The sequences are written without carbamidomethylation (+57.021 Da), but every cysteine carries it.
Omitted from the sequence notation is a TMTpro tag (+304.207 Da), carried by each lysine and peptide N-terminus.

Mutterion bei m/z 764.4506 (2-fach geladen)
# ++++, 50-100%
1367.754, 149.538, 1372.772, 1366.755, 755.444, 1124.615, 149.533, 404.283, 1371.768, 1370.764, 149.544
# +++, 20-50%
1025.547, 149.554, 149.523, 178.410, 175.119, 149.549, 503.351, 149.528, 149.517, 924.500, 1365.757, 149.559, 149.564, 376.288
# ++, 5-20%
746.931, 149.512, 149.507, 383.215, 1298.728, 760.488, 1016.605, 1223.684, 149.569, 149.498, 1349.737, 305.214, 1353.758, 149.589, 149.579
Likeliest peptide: VVTGVANALAH[Oxidation]R [toss-up, 50%]
Interpreted peaks: 175.119 y1 +R, 924.500 y9, 1025.547 y10 +T, 1124.615 y11 +V, 404.283 b1 +V, 503.351 b2 +V, 760.488 b5 +TGV, 1016.605 b8 +ANA, 376.288 a1, 755.444 prec-18^2, 305.214 tag ion

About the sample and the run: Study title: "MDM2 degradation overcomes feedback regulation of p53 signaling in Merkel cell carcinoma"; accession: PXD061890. Derived from Homo sapiens. Digest: trypsin. The fragmentation method was HCD, and the measurements were made on Orbitrap Fusion Lumos.